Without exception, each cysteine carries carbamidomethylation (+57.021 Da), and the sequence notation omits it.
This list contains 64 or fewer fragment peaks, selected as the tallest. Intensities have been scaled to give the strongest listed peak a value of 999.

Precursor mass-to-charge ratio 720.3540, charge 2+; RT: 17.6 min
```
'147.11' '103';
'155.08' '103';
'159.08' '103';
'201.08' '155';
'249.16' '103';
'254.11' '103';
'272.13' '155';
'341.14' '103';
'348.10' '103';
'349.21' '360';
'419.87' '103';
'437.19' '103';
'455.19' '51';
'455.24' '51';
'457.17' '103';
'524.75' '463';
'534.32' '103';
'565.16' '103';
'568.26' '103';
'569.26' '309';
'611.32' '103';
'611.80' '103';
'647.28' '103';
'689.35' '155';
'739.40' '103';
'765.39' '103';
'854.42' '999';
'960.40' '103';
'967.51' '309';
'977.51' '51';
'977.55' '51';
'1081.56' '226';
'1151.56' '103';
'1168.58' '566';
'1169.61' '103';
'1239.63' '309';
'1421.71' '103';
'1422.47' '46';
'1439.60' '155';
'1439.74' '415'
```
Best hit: EAASNIDNYITTK
Confidence: 99%
Close rivals: -
Monoisotopic mass: 1438.6940 Da | Matched intensity: 59% | Bond coverage: 8 of 12 | Neutral mass: 1438.693 Da | Order not fixed by the main ion series: E1-A2, N8-I10
Annotated peaks: {"y1": 147.11, "y3": 349.21, "y6": 739.40, "y7": 854.42, "y8": 967.51, "y9": 1081.56, "y10": 1168.58, "y11": 1239.63, "b2": 201.08, "b3": 272.13, "y10-NH3": 1151.56, "y11-NH3++": 611.80, "b5-H2O": 455.19, "b6-H2O": 568.26, "b6-NH3": 569.26, "b9-H2O": 960.40, "AS internal": 159.08}

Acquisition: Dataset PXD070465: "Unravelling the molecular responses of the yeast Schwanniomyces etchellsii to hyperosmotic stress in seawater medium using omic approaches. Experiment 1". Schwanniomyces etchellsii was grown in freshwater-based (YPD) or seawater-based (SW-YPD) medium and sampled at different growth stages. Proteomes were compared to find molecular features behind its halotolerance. Sample conditions: organism: Schwanniomyces etchellsii; strain: CECT 11406; material: yeast cells. The protease used was trypsin. The mass spectrometer used for acquisition was TripleTOF 6600+.